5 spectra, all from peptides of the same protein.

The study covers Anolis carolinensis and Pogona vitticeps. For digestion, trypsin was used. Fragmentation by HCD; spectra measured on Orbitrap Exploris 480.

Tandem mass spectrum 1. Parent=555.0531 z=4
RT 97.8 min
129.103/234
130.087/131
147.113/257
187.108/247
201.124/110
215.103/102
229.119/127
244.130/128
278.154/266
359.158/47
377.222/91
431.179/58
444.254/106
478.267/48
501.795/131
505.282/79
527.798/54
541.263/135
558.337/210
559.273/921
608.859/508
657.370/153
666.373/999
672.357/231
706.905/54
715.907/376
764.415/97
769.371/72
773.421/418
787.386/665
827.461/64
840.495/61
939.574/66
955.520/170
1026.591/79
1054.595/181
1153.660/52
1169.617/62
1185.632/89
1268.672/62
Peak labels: y1 +K (147.113); y2 +M (278.154); y3 +V (377.222); y4 +Q (505.282); y8^2 (501.795); y9^2 +I (558.337); y10^2 +T (608.859); y11^2 +D (666.373); y12^2 +V (715.907); y13^2 +D (773.421); b2 +KD (244.130); b5 +SID (559.273); b6 +I (672.357); b7 +D (787.386); y1-H2O (129.103); y1-NH3 (130.087); y11-H2O^2 (657.370); y12-H2O^2 (706.905); y13-H2O^2 (764.415); b5-H2O (541.263); b7-H2O (769.371); int DV-CO (187.108); int SI (201.124); int DV (215.103); int ID (229.119); int DSID (431.179)
Assignment: KDSIDIDVDTIDRIIQVMK
Conf.: 0.99

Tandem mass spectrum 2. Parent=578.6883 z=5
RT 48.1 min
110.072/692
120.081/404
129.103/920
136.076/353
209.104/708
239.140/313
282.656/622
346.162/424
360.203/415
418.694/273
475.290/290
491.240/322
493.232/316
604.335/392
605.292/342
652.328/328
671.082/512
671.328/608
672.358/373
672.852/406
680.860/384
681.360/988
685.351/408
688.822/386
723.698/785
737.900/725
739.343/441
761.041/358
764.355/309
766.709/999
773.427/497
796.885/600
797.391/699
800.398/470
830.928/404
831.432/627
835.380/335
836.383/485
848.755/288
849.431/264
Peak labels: y3 +NAR (360.203); y4 +M (491.240); y5 +N (605.292); y12^2 (688.822); y13^2 +T (739.343); y17^3 (652.328); y18^3 +V (685.351); y19^3 +D (723.698); y20^3 +E (766.709); y22^3 +FV (848.755); b2 +AH (209.104); b3 +H (346.162); b4 +F (493.232); b7 +VED (836.383); b7^2 (418.694); b15^2 (849.431); b21^3 (800.398); H immonium (110.072); F immonium (120.081)
Assignment: AHHFVEDVARHLTLARSDNDNMNAR
Conf.: 0.99

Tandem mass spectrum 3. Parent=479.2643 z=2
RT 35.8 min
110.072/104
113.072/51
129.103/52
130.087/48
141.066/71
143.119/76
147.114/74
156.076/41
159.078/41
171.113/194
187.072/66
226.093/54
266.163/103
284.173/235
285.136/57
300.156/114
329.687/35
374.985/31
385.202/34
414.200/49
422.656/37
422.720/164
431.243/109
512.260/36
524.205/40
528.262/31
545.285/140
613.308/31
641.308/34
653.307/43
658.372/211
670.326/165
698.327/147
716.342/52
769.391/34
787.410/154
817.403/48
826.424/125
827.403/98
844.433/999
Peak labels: y1 +K (147.114); y2 +H (284.173); y3 +F (431.243); y4 +N (545.285); y5 +L (658.372); y5^2 (329.687); y6 +E (787.410); y7 +G (844.433); y7^2 (422.720); b2 +IG (171.113); b3 +E (300.156); y1-H2O (129.103); y1-NH3 (130.087); y2-H2O (266.163); y4-NH3 (528.262); y6-H2O^2 (385.202); y7-H2O (826.424); y7-NH3 (827.403); a2 (143.119); int GE-CO (159.078); int GE (187.072); int FH (285.136); int GELN (414.200); int LNFH (512.260); H immonium (110.072)
Assignment: IGELNFHK
Conf.: 0.99

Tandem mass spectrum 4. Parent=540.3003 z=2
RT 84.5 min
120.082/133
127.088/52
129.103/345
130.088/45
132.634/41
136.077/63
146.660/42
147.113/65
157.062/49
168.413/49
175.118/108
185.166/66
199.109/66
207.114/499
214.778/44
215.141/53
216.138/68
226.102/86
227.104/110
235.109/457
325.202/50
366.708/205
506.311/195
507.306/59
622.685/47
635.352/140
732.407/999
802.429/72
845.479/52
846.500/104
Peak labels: y1 +R (175.118); y4 +FIA (506.311); y5 +E (635.352); y6 +P (732.407); y6^2 (366.708); b2 +SF (235.109); a2 (207.114); int PE-CO (199.109); int PE (227.104); F immonium (120.082)
Assignment: SFIPEFIAR
Conf.: 0.99

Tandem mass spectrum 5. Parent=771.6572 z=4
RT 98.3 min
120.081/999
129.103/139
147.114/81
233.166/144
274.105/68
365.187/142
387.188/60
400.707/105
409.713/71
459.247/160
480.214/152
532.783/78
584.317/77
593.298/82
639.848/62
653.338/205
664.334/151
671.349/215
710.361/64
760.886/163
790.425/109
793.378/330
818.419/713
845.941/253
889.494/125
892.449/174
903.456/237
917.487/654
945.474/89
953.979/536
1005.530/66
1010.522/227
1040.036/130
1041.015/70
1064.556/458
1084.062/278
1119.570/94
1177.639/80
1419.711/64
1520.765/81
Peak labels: y1 +K (147.114); y3 +SM (365.187); y4 +D (480.214); y5 +I (593.298); y6 +A (664.334); y7 +E (793.378); y8 +V (892.449); y9 +L (1005.530); y10 +N (1119.570); y13 +GDK (1419.711); y13^2 (710.361); y14 +T (1520.765); y14^2 (760.886); y16^2 +GI (845.941); y17^2 +D (903.456); y18^2 +T (953.979); y19^2 +I (1010.522); y20^2 +F (1084.062); b5 (584.317); b6 +S (671.349); b7 +F (818.419); b7^2 (409.713); b8 +V (917.487); b8^2 (459.247); b9 +F (1064.556); b9^2 (532.783); b10 +I (1177.639); b11^2 +T (639.848); b19^2 (1040.036); y1-H2O (129.103); b6-H2O (653.338); b7-H2O^2 (400.707); a7 (790.425); a8 (889.494); int TDG (274.105); int ITDG (387.188); F immonium (120.081)
Assignment: RNAELSFVFITDGITGDKNLVEAIDSMK
Conf.: 0.90

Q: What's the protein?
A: Collagen alpha-2(VI) chain isoform X1 (COL6A2, A0A6J0VF06, Pogona vitticeps).

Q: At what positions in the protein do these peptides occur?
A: SFIPEFIAR (69-77), KDSIDIDVDTIDRIIQVMK (217-235), IGELNFHK (840-847), AHHFVEDVARHLTLARSDNDNMNAR (848-872), RNAELSFVFITDGITGDKNLVEAIDSMK (937-964).

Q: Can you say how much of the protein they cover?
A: Sequence coverage is 9% (89 of 1018 residues).